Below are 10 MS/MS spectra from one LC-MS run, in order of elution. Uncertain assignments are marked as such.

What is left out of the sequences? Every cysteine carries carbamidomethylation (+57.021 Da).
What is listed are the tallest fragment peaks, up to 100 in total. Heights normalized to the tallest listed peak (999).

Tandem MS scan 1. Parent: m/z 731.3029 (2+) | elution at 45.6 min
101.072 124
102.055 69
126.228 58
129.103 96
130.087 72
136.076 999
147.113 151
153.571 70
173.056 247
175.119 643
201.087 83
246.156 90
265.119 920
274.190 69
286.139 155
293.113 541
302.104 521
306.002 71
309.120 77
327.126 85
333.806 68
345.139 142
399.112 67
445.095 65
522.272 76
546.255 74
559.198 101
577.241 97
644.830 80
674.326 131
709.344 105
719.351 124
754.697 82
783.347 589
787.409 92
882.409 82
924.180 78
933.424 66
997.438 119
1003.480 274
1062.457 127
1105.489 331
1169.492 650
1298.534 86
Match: YEGDDVNM[Oxidation]M[Dioxidation]LAR 90%
Labelled peaks:
imm E	102.06
imm Y	136.08
internal GD	173.06
y1+	175.12
y2+	246.16
a2+	265.12
b2+	293.11
y4+	522.27
y6-CH4SO+	719.35
y6+	783.35
y7+	882.41
y8+	997.44
y10-CH4SO+	1105.49
y10+	1169.49
y11+	1298.53

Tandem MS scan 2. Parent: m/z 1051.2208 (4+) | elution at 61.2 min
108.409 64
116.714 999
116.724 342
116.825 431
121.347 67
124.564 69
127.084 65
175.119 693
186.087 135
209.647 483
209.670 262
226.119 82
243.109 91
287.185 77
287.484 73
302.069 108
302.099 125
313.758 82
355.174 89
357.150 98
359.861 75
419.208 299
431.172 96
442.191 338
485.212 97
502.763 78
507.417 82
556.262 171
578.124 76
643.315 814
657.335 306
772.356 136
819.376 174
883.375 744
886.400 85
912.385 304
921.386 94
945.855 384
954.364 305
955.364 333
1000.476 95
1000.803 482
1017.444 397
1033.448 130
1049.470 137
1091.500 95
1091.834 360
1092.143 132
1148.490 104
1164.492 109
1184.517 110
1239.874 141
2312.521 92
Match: NAGNQTDDIGSEPQTDALIADKNQSATCTTSLPDDHPM[Oxidation]R picked at isotope +1 60%; else NAGNQTDDIGSEPQTDALIADKN[Deamidated]QSATCTTSLPDDHPM[Oxidation]R 20%
Deamidation and a 13C precursor both add about 1 Da.
Labelled peaks (top candidate):
y1+	175.12
b2+	186.09
b3+	243.11
b4+	357.15
y3+	419.21
y7++	442.19
b5+	485.21
y4+	556.26
y7-CH4SO+	819.38
y7+	883.38
y27+++	1000.48
y27+++ isotope	1000.80
y30+++	1091.50
y30+++ isotope	1091.83

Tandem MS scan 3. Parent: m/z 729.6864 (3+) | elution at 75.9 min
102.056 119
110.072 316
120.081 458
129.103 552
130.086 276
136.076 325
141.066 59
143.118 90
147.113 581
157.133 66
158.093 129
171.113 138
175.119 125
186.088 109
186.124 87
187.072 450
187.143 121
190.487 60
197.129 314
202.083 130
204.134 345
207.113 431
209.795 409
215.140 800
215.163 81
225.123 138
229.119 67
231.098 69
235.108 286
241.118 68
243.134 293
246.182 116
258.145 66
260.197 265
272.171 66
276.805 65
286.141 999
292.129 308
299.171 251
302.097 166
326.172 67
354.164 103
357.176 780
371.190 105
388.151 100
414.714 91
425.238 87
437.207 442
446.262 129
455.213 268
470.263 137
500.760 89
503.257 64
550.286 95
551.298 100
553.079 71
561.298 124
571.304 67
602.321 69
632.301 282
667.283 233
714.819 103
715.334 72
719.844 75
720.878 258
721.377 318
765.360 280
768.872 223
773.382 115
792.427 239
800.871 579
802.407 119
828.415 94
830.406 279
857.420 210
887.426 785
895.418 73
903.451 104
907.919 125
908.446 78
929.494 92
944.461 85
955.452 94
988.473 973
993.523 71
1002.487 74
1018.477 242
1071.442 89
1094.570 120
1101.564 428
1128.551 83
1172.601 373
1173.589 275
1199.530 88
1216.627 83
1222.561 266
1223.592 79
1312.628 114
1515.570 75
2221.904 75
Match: ELETLATCGM[Oxidation]FEKVDLEGK picked at isotope +1 99%
Labelled peaks:
a1+	102.06
imm F	120.08
y1-H2O+	129.10
y1-NH3+	130.09
y1+	147.11
y2-H2O+	186.12
y2+	204.13
a2+	215.14
b2-H2O+	225.12
b2+	243.13
b3-H2O+	354.16
y4+	446.26
b4-H2O+	455.21
y5+	561.30
y12++	714.82
y13++	765.36
y14-CH4SO++	768.87
y14++	800.87
y15++	857.42
y16++	907.92

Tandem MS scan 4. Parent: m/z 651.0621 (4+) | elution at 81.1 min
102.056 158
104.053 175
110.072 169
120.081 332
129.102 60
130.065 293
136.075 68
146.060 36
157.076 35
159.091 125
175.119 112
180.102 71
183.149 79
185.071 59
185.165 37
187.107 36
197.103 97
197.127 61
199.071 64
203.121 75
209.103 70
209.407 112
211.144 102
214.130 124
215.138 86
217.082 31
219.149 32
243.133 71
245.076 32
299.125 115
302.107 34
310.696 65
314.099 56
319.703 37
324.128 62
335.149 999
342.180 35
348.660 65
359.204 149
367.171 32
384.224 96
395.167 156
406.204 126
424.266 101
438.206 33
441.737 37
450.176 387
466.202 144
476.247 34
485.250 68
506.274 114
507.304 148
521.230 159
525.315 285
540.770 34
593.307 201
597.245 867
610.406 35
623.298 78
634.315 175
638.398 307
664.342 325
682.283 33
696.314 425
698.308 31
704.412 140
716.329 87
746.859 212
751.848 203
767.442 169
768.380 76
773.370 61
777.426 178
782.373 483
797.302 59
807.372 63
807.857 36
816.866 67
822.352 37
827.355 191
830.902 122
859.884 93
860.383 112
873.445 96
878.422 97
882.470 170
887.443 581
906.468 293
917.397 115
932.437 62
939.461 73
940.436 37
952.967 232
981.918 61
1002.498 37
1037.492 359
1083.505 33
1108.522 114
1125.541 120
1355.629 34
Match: GRPLTLEDSEAGEHAPLMVFDCR picked at isotope +1 99%
Labelled peaks:
imm E	102.06
imm M	104.05
imm H	110.07
imm F	120.08
y1+	175.12
internal PL-CO	183.15
b2-NH3+	197.10
internal LT-H2O	197.13
internal HA	209.10
internal PL	211.14
b2+	214.13
internal LT	215.14
y3-NH3++	217.08
internal LE	243.13
internal ED	245.08
y4++	299.13
b6-H2O++	310.70
b6++	319.70
internal GEH	324.13
y2+	335.15
y5++	348.66
b7++	384.22
internal AGEH	395.17
b4+	424.27
b8++	441.74
y3+	450.18
b9-H2O++	476.25
b9++	485.25
b5-H2O+	507.30
b5+	525.32
b10-H2O++	540.77
y4+	597.25
a6+	610.41
y10++	623.30
b6+	638.40
y5+	696.31
y12++	716.33
b14++	746.86
y13++	751.85
b7+	767.44
b15-H2O++	773.37
b15++	782.37
y14-NH3++	807.86
y6+	827.36
b16++	830.90
y15++	859.88
y15++ isotope	860.38
b8+	882.47
b17++	887.44
y16++	917.40
y7+	940.44
b18++	952.97
y17++	981.92
b19++	1002.50
y8+	1037.49
y9+	1108.52

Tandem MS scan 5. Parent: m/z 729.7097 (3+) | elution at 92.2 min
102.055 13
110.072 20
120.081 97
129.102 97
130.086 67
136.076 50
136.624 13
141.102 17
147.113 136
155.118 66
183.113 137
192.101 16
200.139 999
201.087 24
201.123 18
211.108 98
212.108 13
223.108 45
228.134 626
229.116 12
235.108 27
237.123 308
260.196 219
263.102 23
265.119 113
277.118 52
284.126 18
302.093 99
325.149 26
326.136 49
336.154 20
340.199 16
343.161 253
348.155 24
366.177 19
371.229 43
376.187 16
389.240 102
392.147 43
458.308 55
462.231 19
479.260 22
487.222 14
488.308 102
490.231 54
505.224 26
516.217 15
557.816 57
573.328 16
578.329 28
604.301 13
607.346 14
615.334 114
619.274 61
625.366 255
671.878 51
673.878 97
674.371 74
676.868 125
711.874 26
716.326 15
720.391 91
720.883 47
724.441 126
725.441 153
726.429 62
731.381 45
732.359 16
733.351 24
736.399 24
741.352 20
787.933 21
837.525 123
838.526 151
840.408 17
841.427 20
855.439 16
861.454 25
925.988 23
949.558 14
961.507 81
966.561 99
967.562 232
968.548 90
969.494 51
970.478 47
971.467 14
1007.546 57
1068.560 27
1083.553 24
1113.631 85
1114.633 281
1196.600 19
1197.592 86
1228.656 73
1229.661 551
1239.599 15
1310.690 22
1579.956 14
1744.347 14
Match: TYAEFIDPNKGLTYDGLLR picked at isotope +1 90%
Labelled peaks:
imm E	102.06
imm F	120.08
imm Y	136.08
a2+	237.12
b2+	265.12
b3+	336.15
y4+	458.31
y5+	573.33
y12++	673.88
y13++	731.38
y6+	736.40
y14++	787.93
y15++	861.45
y16++	925.99
y17++	961.51
y9+	1007.55

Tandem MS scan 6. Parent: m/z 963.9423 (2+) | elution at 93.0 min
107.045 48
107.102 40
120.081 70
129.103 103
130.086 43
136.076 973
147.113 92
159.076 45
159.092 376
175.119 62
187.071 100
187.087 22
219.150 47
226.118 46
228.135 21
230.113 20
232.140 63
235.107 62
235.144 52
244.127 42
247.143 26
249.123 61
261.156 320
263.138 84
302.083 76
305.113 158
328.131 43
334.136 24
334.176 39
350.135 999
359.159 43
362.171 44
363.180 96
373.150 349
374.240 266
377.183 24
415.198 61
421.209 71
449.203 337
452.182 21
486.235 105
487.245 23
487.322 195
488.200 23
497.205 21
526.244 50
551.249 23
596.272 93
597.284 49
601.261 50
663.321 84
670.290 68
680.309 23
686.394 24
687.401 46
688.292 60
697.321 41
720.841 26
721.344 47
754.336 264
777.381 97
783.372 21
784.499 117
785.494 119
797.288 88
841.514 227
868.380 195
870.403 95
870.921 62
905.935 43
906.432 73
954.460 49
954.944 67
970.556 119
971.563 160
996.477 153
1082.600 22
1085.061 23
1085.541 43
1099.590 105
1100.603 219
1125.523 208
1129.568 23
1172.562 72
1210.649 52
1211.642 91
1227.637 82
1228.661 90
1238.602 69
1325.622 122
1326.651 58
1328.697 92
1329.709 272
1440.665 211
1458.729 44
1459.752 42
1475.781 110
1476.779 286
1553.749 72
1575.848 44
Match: DAWLDSIEKNPMYMGR picked at isotope +1 90%
Labelled peaks:
imm Y	136.08
a2+	159.08
imm W	159.09
y1+	175.12
b2+	187.07
y2+	232.14
y3+	363.18
b3+	373.15
internal WLD	415.20
b4+	486.24
y4+	526.24
b5+	601.26
y11++	663.32
b6-H2O+	670.29
b6+	688.29
y12++	720.84
y12++ isotope	721.34
y6+	754.34
y13++	777.38
b7-H2O+	783.37
y7+	868.38
y15++	905.94
y15++ isotope	906.43
precursor-NH3++	954.94
y8+	996.48
y9+	1125.52
b10+	1172.56
y10+	1238.60
y11+	1325.62
y12+	1440.67
y13+	1553.75

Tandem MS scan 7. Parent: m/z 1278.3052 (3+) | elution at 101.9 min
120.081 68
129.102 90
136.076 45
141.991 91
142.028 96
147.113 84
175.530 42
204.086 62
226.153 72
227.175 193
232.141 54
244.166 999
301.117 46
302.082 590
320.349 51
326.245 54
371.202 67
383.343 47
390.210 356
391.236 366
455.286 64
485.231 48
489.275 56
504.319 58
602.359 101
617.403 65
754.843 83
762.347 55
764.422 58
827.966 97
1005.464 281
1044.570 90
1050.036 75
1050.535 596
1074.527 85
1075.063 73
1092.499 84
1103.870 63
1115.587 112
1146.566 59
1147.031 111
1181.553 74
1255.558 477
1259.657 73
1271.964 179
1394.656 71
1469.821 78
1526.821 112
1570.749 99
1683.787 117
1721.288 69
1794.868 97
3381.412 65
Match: VRDYEVQDSYPFAIGFSSDKGPINTPSNELLFPK picked at isotope +2 90%
Labelled peaks:
b2-NH3++	120.08
y1-H2O+	129.10
imm Y	136.08
y1+	147.11
y2-H2O+	226.15
internal LL	227.18
y2+	244.17
b3+	371.20
y3+	391.24
y4+	504.32
y5+	617.40
y15++	827.97
b8+	1005.46
y9+	1044.57
b9+	1092.50
b21++	1181.55
b10+	1255.56
y11+	1259.66
precursor-NH3+++	1271.96
y14+	1526.82
b14+	1683.79

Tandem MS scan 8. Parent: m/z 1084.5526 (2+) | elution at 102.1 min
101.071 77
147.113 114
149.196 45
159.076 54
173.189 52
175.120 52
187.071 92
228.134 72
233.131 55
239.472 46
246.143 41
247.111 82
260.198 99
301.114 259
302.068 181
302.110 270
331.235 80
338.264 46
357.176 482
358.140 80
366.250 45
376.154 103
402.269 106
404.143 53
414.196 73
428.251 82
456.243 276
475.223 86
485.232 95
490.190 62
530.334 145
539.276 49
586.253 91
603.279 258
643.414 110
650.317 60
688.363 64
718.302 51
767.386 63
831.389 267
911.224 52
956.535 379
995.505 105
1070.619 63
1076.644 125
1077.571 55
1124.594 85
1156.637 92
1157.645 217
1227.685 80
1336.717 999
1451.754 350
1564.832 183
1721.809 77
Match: LDQVM[Oxidation]LDPYGNYVIQAALK picked at isotope +1 90%
Labelled peaks:
imm Q	101.07
y1+	147.11
internal QV	228.13
internal VM[Oxidation]	247.11
y2+	260.20
y3+	331.24
b3+	357.18
internal M[Oxidation]LD	376.15
y4+	402.27
a4+	428.25
b4+	456.24
internal VM[Oxidation]LD	475.22
y5+	530.33
b5-NH3+	586.25
b5+	603.28
y6+	643.41
b7+	831.39
y12+	1336.72
y13+	1451.75
y14+	1564.83

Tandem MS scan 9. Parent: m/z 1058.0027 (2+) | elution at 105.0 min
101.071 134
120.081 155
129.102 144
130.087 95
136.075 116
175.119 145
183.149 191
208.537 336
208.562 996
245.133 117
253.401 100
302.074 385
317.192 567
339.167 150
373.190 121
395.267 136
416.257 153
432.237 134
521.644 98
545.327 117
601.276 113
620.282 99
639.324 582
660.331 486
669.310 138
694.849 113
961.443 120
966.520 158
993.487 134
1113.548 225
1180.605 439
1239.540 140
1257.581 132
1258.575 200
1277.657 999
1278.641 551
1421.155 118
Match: MLQAEEDAIM[Oxidation]FQQFVAAR picked at isotope +1 85%
Labelled peaks:
imm Q	101.07
imm F	120.08
y1+	175.12
b2+	245.13
y3+	317.19
b3+	373.19
y4+	416.26
y8+	966.52
y9+	1113.55

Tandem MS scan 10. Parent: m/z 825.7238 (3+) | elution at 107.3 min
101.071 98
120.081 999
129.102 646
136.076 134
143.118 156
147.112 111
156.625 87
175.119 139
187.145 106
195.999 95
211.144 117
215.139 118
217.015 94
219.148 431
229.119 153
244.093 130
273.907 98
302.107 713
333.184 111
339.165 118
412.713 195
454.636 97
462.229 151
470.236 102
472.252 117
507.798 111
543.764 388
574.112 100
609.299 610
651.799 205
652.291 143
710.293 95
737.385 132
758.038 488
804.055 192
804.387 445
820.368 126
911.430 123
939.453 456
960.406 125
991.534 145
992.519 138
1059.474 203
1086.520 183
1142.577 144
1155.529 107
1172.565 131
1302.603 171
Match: SDLRPM[Oxidation]EDVLSEFDSKFESAR picked at isotope +1 98%
Labelled peaks:
imm F	120.08
y1+	175.12
internal DL	229.12
y3+	333.18
y7++	412.71
y4+	462.23
y8++	470.24
b4+	472.25
y9++	543.76
y5+	609.30
y11++	651.80
y6+	737.39
y19+++	758.04
precursor-CH4SO+++	804.06
precursor-CH4SO+++ isotope	804.39
y8+	939.45
b8+	960.41
b9+	1059.47
y9+	1086.52
b10-NH3+	1155.53
b10+	1172.57
y11+	1302.60

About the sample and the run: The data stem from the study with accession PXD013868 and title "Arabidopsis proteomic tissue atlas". Source species: Arabidopsis thaliana. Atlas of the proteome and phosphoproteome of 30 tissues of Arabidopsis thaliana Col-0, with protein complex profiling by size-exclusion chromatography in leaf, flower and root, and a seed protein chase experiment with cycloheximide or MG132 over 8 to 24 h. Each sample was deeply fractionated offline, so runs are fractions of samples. Sample details: strain: Columbia-0; genotype: wild type. The proteins had been digested by trypsin. Which instrument and fragmentation? Q Exactive HF and HCD.